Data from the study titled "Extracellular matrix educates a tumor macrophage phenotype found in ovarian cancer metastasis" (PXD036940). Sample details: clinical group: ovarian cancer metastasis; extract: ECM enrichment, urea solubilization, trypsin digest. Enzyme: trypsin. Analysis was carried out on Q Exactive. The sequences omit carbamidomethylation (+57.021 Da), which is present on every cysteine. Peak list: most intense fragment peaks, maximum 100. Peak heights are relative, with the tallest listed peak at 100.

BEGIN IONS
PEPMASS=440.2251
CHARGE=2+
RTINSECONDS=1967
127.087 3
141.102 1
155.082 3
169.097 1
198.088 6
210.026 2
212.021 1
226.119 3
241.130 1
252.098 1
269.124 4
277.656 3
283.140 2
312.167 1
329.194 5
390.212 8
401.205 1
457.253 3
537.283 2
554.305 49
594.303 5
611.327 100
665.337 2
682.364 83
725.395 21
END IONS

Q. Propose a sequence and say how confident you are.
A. [+43.0058]-GPAGPQGPR
Reliability: very likely

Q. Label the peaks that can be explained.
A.
* 329.194 = y3
* 457.253 = y4
* 554.305 = y5
* 277.656 = y5++
* 611.327 = y6
* 682.364 = y7
* 390.212 = y8++
* 198.088 = b2
* 269.124 = b3
* 312.167 = y3-NH3
* 537.283 = y5-NH3
* 594.303 = y6-NH3
* 665.337 = y7-NH3
* 241.130 = a3
* 127.087 = internal GP-CO
* 141.102 = internal PA-CO
* 155.082 = internal GP
* 169.097 = internal PA
* 226.119 = internal PQ
* 283.140 = internal GPQ

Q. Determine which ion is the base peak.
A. m/z 611.327 = y6; the last 6 residues (GPQGPR), charge 1+.

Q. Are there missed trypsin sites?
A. Zero.